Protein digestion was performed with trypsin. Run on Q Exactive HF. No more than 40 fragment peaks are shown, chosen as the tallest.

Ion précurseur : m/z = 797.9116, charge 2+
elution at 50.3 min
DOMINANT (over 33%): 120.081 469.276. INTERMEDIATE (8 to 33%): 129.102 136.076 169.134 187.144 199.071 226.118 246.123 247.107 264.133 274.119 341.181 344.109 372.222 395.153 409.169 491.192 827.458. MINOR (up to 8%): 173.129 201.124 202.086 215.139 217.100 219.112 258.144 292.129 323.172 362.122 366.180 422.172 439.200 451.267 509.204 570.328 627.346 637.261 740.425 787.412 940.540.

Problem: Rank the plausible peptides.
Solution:
#1 QYFSEISLGTPPQK | almost certain, 99%

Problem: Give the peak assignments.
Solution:
372.222: y3
469.276: y4
570.328: y5
627.346: y6
740.425: y7
827.458: y8
940.540: y9
292.129: b2
439.200: b3
129.102: y1-18
258.144: y2-17
451.267: y4-18
274.119: b2-18
422.172: b3-17
509.204: b4-17
637.261: b5-18
264.133: a2
173.129: internal IS-28
201.124: internal IS
226.118: internal PQ
323.172: internal PPQ
120.081: imm. F
136.076: imm. Y

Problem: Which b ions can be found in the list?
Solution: b2 and b3.

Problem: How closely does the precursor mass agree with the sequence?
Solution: Theoretical m/z = 797.9092, thus error = +3.0 ppm.